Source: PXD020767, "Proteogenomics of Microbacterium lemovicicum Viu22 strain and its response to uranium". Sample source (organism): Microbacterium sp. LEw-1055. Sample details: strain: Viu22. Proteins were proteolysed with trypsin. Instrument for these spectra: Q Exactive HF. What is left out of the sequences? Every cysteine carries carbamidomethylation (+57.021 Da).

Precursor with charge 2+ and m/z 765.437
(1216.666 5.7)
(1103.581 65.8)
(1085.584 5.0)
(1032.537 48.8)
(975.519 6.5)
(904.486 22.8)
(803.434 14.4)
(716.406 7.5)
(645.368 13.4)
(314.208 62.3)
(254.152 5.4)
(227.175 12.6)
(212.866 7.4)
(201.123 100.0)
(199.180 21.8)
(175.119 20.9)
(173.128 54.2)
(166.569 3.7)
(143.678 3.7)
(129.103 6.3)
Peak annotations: 173.128 (a2) | 175.119 (y1) | 199.180 (int(LI-CO)) | 201.123 (b2) | 227.175 (int(LI)) | 314.208 (b3) | 645.368 (y7) | 716.406 (y8) | 803.434 (y9) | 904.486 (y10) | 975.519 (y11) | 1032.537 (y12) | 1103.581 (y13) | 1216.666 (y14)
What it could be:
#1 TVLIAGATSASGLAAAR | 99%
Matched intensity: 94%
Measured neutral mass: 1528.859 Da